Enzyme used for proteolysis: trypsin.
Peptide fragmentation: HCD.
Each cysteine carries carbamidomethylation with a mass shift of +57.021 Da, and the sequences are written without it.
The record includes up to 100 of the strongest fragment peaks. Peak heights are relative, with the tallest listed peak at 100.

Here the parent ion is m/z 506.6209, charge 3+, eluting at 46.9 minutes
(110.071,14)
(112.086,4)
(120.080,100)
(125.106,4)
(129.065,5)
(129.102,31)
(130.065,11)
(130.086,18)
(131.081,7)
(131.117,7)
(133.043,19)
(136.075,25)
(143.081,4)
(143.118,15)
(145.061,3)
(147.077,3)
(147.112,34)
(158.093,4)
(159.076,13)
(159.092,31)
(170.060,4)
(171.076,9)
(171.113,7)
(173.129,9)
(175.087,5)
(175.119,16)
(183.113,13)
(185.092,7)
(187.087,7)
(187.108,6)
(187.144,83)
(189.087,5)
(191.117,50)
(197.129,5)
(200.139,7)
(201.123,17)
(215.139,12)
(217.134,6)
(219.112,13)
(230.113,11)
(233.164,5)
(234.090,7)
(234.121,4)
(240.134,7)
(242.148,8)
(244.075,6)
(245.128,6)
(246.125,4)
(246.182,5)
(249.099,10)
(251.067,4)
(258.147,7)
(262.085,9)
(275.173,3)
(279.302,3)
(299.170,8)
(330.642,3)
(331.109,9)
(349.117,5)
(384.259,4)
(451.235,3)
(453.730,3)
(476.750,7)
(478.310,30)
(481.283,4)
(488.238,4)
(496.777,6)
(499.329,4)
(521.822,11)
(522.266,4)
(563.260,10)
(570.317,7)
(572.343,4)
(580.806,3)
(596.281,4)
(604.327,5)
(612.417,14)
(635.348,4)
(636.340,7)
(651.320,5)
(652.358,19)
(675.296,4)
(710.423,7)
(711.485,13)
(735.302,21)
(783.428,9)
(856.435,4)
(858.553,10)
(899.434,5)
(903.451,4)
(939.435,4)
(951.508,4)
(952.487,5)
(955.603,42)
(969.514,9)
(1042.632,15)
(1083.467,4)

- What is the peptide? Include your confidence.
  1. TLCTSPFVLRPVK [confident, 99%]

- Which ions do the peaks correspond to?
  y1	147.112
y2	246.182
y4	499.329
y5	612.417
y6	711.485
y7	858.553
y8	955.603
y8 2+	478.310
y9	1042.632
y9 2+	521.822
y10 2+	572.343
y11 2+	652.358
b2	215.139
b5	563.260
y1-H2O	129.102
y1-NH3	130.086
b2-H2O	197.129
a2	187.144
internal CTS-H2O	331.109
internal CTS	349.117
immonium R-NH3	112.086
immonium F	120.080
immonium C(cam)	133.043

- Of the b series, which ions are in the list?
  b2 and b5.